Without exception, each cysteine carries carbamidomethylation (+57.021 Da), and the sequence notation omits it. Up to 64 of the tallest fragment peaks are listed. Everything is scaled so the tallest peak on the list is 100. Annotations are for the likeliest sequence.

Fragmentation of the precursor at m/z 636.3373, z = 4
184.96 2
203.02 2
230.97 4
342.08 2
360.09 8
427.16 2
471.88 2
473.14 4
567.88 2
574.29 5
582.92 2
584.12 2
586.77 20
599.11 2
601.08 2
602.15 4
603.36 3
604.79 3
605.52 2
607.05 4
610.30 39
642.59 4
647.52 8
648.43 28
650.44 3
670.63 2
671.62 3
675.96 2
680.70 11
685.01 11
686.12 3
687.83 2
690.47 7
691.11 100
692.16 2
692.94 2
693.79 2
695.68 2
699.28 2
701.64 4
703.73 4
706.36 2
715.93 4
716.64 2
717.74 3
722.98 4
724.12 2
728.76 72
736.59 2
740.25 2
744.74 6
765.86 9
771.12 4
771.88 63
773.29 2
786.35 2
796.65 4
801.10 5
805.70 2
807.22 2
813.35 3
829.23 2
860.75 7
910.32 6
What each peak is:
m/z 650.44: y5
m/z 680.70: y11^2
m/z 586.77: y14^3
m/z 610.30: y15^3
m/z 691.11: y17^3
m/z 728.76: y18^3
m/z 771.88: y19^3
m/z 230.97: b2
m/z 360.09: b3
m/z 473.14: b4
m/z 602.15: b5
m/z 786.35: b7
m/z 203.02: a2
m/z 685.01: y17-18^3 or b12^2
m/z 765.86: y19-17^3 or y19-18^3
Candidate peptides:
- DDELEIARIQGETFFKTVFRK (0.99)
Mods: none; Formula: C115H180N30O35; Monoisotopic mass: 2541.3227 Da; Share of listed intensity explained: 67%; Neutral mass: 2541.320 Da

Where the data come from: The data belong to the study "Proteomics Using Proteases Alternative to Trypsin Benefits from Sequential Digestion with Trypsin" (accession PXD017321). The specimen is from Schizosaccharomyces pombe OY26. Sample details: strain: oy26; material: whole cell lysate; extract: in-gel digest with AspN. The protein sample was treated with Asp-N for digestion. Instrument = LTQ Orbitrap Elite; fragmentation = CID. Expect fragment mass errors of up to 0.5 m/z.